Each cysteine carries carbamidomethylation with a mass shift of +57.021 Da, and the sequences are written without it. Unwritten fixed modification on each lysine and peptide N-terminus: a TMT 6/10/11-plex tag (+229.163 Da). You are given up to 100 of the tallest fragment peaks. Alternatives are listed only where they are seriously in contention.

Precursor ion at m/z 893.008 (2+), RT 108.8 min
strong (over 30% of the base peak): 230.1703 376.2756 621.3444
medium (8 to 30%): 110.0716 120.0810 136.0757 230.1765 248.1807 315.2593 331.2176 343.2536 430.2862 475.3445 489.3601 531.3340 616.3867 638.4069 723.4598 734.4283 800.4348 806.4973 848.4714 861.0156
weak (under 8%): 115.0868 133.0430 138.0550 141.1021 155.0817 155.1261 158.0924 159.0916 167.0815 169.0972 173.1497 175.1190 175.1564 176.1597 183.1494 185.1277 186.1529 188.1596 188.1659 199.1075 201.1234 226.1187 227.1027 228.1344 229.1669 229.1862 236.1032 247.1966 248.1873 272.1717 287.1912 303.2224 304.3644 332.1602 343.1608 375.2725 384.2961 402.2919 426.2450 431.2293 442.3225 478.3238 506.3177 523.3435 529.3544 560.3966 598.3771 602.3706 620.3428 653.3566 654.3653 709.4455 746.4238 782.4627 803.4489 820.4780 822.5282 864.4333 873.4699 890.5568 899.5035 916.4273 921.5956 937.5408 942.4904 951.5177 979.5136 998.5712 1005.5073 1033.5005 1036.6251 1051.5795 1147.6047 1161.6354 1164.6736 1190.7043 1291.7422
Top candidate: LYDLNMPAYVK
Probability correct: 99%
PTMs: only the fixed ones | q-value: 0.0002 | Source protein: SH2/SH3 adapter protein NCK1 (NCK1, P16333) | Protein's organism: Homo sapiens
Peaks accounted for: 136.0757 = Y immonium | 230.1703 = tag ion | 315.2593 = a1 | 332.1602 = PAY internal | 343.1608 = DLN internal | 343.2536 = b1 | 376.2756 = y1 | 431.2293 = PAYV internal | 475.3445 = y2 | 478.3238 = a2 | 506.3177 = b2 | 621.3444 = b3 | 638.4069 = y3 | 709.4455 = y4 | 734.4283 = b4 | 806.4973 = y5 | 820.4780 = a5 | 848.4714 = b5 | 937.5408 = y6 | 951.5177 = a6 | 979.5136 = b6 | 1051.5795 = y7 | 1147.6047 = b8 | 1164.6736 = y8

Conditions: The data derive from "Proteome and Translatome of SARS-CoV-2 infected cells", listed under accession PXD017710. The material is from Homo sapiens. Experimental condition: run type: fraction series; material: cells; fraction: 6. Protease for the digest: trypsin. The instrument in this experiment was Q Exactive HF; ions were fragmented by HCD.